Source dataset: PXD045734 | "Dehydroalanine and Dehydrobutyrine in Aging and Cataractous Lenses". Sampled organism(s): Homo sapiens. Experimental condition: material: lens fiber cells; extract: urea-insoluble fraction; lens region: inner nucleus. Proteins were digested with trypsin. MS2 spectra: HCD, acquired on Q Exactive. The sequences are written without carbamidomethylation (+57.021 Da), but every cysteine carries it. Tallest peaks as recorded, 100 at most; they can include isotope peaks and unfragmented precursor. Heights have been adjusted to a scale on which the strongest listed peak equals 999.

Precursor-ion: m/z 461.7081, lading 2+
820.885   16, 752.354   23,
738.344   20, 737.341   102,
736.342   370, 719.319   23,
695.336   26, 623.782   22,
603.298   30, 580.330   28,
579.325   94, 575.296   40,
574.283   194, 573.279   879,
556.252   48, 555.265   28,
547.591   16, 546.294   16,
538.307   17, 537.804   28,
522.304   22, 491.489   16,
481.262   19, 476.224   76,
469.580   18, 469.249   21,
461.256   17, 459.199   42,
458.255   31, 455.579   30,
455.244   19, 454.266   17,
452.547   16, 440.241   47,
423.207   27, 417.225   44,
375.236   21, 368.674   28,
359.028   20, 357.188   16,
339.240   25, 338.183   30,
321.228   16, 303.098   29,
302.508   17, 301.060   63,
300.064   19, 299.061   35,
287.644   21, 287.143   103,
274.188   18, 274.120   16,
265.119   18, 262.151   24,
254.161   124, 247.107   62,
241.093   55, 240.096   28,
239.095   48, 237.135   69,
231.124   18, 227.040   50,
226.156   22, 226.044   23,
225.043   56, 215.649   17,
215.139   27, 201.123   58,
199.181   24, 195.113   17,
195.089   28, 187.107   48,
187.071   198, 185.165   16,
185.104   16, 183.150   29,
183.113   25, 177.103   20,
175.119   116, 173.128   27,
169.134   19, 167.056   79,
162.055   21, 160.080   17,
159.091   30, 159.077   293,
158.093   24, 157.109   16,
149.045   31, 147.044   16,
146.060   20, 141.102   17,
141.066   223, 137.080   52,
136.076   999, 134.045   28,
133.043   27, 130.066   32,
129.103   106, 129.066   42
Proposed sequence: GEYPRWD
Match confidence: highly likely
Also possible: nothing close
Error: +3.9 ppm
Termini: one end was not made by the enzyme
Assignments: y1 at 134.045 | imm. Y at 136.076 | imm. Y+i at 137.080 | a2 at 159.077 | imm. W at 159.091 | a2+i at 160.080 | b2 at 187.071 | int(PR) at 254.161 | y4(2+) at 287.143 | y4(2+)+i at 287.644 | y5(2+) at 368.674 | int(YPR) at 417.225 | int(PRW) at 440.241 | y3-NH3 at 459.199 | y3 at 476.224 | y4-H2O at 555.265 | y4-NH3 at 556.252 | y4 at 573.279 | y4+i at 574.283 | y5-NH3 at 719.319 | y5 at 736.342 | y5+i at 737.341 | y5+2i at 738.344